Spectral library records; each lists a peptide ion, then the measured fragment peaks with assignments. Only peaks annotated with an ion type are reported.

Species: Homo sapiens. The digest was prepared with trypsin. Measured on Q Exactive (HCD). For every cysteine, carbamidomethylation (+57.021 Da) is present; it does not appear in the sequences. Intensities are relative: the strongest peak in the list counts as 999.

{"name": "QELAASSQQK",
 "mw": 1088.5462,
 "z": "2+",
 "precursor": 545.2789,
 "x": [84.045,84.082,86.097,101.071,129.103,130.086,147.113,157.133,159.076,185.129,216.098,230.113,240.098,241.081,257.161,258.109,258.145,275.171,353.182,354.165,371.195,385.219,386.205,424.220,425.204,490.261,495.256,536.275,536.766,560.265,577.299,648.330,719.369,832.448],
 "intensity": [355,169,999,369,243,53,156,53,59,41,73,338,422,155,150,209,200,148,76,290,56,62,82,185,74,72,69,86,63,57,257,343,296,140],
 "assignment": ["imm E-H2O","imm K-NH3","imm L/I","a1","y1-H2O","y1-NH3","y1","internal LA-CO","internal AS","internal LA","internal SQ","a2","b2-H2O","b2-NH3","y2-H2O","b2","y2-NH3","y2","b3-H2O","b3-NH3","b3","y3-H2O","y3-NH3","b4-H2O","b4-NH3","y4","b5-H2O","p-H2O++","p-NH3++","y5-NH3","y5","y6","y7","y8"]}
ID confidence: very high, 99%

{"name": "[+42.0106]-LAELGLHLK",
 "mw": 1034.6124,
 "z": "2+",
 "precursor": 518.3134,
 "x": [84.045,84.082,86.097,102.055,110.072,128.107,129.102,130.086,147.113,173.093,199.144,201.087,209.129,223.156,227.139,251.150,260.197,308.172,314.170,328.188,356.182,396.244,397.255,421.256,510.340,567.362,680.446,791.479,809.488,880.527],
 "intensity": [10,38,386,33,235,999,29,39,43,34,335,36,120,48,244,127,44,118,10,11,90,23,119,83,29,118,120,68,114,83],
 "assignment": ["imm E-H2O","imm K-NH3","imm L/I","imm E","imm H","a1","y1-H2O","y1-NH3","y1","internal AE-CO","a2","internal AE","b2-H2O","internal LH-CO","b2","internal LH","y2","internal GLH","internal AEL","a3","b3","y7-H2O++","y3","internal LGLH","y4","y5","y6","y7-H2O","y7","y8"]}
ID confidence: high, 85%

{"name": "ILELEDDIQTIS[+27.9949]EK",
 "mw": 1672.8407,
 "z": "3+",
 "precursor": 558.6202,
 "x": [129.102,130.086,147.113,187.144,197.128,199.180,212.104,215.139,217.084,225.123,227.067,227.175,230.114,231.062,242.150,243.134,245.078,258.146,276.156,330.165,342.093,344.147,354.165,356.217,360.103,372.177,373.172,391.183,469.302,473.185,504.265,605.314,713.379,715.363,716.346,733.372,828.403,1058.500],
 "intensity": [325,217,357,515,362,999,151,899,44,261,170,786,55,129,49,707,119,159,150,49,277,64,106,691,259,161,717,400,162,207,247,719,45,244,607,405,175,58],
 "assignment": ["y1-H2O","y1-NH3","y1","internal TI-CO","internal TI-H2O","a2","internal QT-H2O","internal TI","internal ED-CO","internal LE-H2O","internal ED-H2O","b2","internal QT","internal DD","internal IQ","internal LE","internal ED","y2-H2O","y2","internal TIS[+27.9949]","internal EDD-H2O","internal DDI","internal ELE-H2O","b3","internal EDD","internal ELE","y3-H2O","y3","b4","internal LEDD","y4","y5","b6","y6-H2O","y6-NH3","y6","b7","y9-H2O"]}
ID confidence: high, 90%

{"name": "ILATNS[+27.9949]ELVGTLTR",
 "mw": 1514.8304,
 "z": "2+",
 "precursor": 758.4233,
 "x": [158.092,173.092,175.119,199.181,216.098,227.175,243.133,276.166,298.213,547.322,646.391,888.502,1003.531,1117.588,1218.613,1289.668],
 "intensity": [76,55,362,999,60,669,94,70,114,506,450,109,256,337,288,474],
 "assignment": ["y1-NH3","internal AT","y1","a2","internal TN","b2","internal EL","y2","b3","y5","y6","y8","y9","y10","y11","y12"]}
ID confidence: high, 90%